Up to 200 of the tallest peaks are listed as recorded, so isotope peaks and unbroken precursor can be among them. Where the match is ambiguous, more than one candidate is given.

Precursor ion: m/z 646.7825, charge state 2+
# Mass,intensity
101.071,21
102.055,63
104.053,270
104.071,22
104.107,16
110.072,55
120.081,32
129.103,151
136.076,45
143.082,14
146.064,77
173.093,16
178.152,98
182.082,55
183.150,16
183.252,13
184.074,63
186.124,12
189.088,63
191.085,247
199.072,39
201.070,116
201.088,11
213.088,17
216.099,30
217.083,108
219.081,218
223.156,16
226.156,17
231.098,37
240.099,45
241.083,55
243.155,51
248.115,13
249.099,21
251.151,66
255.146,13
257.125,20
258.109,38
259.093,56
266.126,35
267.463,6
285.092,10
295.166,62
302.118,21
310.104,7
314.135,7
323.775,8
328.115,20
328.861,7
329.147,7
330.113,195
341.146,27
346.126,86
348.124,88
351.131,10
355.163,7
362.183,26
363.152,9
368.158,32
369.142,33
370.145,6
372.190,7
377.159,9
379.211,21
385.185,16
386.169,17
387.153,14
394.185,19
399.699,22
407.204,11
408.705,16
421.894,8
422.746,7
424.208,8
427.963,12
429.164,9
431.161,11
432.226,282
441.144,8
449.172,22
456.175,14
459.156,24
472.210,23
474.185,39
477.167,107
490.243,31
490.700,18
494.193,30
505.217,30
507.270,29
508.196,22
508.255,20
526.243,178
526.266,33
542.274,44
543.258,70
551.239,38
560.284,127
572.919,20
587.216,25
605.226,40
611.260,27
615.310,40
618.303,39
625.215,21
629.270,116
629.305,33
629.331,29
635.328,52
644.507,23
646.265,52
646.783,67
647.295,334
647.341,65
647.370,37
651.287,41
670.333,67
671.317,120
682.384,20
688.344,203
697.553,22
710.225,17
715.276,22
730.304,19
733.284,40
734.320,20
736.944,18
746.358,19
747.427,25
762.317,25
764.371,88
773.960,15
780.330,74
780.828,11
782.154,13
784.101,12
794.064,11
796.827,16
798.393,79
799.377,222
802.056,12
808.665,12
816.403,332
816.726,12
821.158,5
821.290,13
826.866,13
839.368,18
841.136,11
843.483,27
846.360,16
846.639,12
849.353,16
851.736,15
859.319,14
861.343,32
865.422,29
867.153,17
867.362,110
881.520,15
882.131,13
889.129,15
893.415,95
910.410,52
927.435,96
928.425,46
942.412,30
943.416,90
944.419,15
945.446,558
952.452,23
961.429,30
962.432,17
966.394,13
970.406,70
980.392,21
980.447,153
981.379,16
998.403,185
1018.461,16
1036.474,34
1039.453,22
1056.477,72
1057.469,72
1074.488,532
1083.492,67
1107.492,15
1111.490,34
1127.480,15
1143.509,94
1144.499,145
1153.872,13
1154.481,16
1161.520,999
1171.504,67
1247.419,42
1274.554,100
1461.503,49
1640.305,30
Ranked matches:
- MSEEQQQHLY (99%)
PTMs: none; Precursor mass error: +0.1 ppm; Matched intensity: 63%; Bond coverage: 9 of 9; Protein's organism: Homo sapiens; Measured neutral mass: 1291.550 Da
Annotated peaks: 101.071 = imm(Q) | 102.055 = imm(E) | 104.053 = imm(M) | 110.072 = imm(H) | 136.076 = imm(Y) | 182.082 = y1 | 189.088 = internal SE-28 | 191.085 = a2 | 199.072 = internal SE-18 | 201.070 = b2-18 | 217.083 = internal SE | 219.081 = b2 | 223.156 = internal HL-28 | 231.098 = internal EE-28 | 240.099 = internal EQ-18 | 241.083 = internal EE-18 | 251.151 = internal HL | 257.125 = internal QQ | 258.109 = internal EQ | 259.093 = internal EE | 266.126 = internal QH | 295.166 = y2 | 328.115 = internal SEE-18 | 330.113 = b3-18 | 346.126 = internal SEE | 348.124 = b3 | 368.158 = internal EQQ-18 | 369.142 = internal EEQ-18 | 370.145 = internal EEQ-18 iso1 | 379.211 = internal QHL | 385.185 = internal QQQ | 386.169 = internal EQQ | 387.153 = internal EEQ | 394.185 = internal QQH | 408.705 = y6^2+ | 432.226 = y3 | 449.172 = a4 | 459.156 = b4-18 | 474.185 = internal SEEQ | 477.167 = b4 | 490.700 = b8-18^2+ | 507.270 = internal QQHL | 542.274 = y4-18 | 543.258 = y4-17 | 560.284 = y4 | 587.216 = b5-18 | 605.226 = b5 | 646.783 = precursor^2+ | 671.317 = y5-17 | 688.344 = y5 | 715.276 = b6-18 | 733.284 = b6 | 799.377 = y6-17 | 816.403 = y6 | 861.343 = b7 | 927.435 = y7-18 | 928.425 = y7-17 | 945.446 = y7 | 970.406 = a8 | 980.392 = b8-18 | 981.379 = b8-17 | 998.403 = b8 | 1056.477 = y8-18 | 1057.469 = y8-17 | 1074.488 = y8 | 1083.492 = a9 | 1111.490 = b9 | 1143.509 = y9-18 | 1144.499 = y9-17 | 1161.520 = y9

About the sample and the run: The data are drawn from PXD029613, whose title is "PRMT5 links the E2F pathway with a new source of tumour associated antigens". The sample under study is from Homo sapiens. Sample details: strain: HCT116; material: colon cancer cells. Measurement was carried out with no protease digestion. MS instrument: Orbitrap Fusion Lumos.